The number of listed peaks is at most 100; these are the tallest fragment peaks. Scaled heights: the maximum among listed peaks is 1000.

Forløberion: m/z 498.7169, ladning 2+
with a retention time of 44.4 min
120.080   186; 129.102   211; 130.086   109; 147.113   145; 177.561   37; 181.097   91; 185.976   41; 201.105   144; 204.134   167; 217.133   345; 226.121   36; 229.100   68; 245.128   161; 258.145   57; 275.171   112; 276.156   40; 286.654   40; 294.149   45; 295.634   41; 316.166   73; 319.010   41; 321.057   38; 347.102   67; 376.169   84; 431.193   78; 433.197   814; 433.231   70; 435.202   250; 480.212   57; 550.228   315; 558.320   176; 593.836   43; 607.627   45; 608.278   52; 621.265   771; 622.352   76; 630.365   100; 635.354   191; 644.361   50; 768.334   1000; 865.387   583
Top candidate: MPFADC(cam)AGK
Probability correct: 99%
Chemical formula: C42H65N11O13S2; Precursor mass error: -1.2 ppm; Explained intensity: 81%; Cleavages seen: 8 of 8; Species: Trichoplusia ni; Observed mass: 995.419 Da; Stretches of unproven order: none
Peaks accounted for: 147.113 y1, 204.134 y2, 275.171 y3, 435.202 y4, 550.228 y5, 621.265 y6, 768.334 y7, 865.387 y8, 433.197 y8(2+), 229.100 b2, 376.169 b3, 129.102 y1-18, 130.086 y1-17, 258.145 y3-17, 201.105 a2, 217.133 int(PF-28), 245.128 int(PF), 316.166 int(PFA), 347.102 int(ADC(cam)), 431.193 int(PFAD), 120.080 immonium F

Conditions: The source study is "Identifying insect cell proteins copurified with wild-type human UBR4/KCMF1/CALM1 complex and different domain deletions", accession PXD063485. Organism(s): Trichoplusia ni. The digest was prepared with trypsin. The spectra come from Orbitrap Exploris 480, and fragmentation was by HCD.